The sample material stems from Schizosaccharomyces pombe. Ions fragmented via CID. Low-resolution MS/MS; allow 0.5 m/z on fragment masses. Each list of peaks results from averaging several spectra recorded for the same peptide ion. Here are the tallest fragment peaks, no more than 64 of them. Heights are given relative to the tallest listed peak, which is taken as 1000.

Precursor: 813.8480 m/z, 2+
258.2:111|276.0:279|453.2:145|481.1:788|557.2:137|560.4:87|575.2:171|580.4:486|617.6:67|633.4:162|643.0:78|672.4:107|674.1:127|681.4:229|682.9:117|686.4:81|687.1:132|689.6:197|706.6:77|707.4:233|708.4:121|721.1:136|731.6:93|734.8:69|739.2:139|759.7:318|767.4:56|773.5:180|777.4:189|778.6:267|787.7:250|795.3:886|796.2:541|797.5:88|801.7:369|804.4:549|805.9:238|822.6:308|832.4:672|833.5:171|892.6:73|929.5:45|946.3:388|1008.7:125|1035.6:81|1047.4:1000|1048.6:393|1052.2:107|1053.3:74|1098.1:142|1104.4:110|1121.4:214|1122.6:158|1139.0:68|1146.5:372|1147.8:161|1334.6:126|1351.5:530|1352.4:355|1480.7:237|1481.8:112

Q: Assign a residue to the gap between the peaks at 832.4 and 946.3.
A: The interval measures 113.9 and matches asparagine (N), residue mass 114.0.

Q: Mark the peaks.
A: 258.2 y2-H2O; 276.0 y2; 453.2 a4; 481.1 b4; 557.2 y5-H2O; 575.2 y5; 580.4 b5; 633.4 y11-H2O^2; 681.4 b6; 682.9 y12-H2O^2; 767.4 a7; 777.4 b7-H2O; 795.3 b7; 796.2 b7 M+1; 804.4 precursor-H2O^2; 832.4 y7; 833.5 y7 M+1; 892.6 b8; 929.5 y8-NH3; 946.3 y8; 1047.4 y9; 1048.6 y9 M+1; 1052.2 b9; 1053.3 b9 M+1; 1121.4 b10-H2O; 1122.6 b10-H2O M+1; 1146.5 y10; 1334.6 b12-NH3; 1351.5 b12; 1352.4 b12 M+1; 1480.7 b13; 1481.8 b13 M+1

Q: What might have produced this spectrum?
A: C(pyrocam)TVHVTNPC(cam)SPDEK
Confidence in the match: 99%

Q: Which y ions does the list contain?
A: y2, y5, y7, y8, y9 and y10.

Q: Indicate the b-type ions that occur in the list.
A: b4, b5, b6, b7, b8, b9, b12 and b13.

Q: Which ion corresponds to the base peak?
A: For m/z 1047.4, the assignment is y9: the last 9 residues (TNPCSPDEK), charge 1+.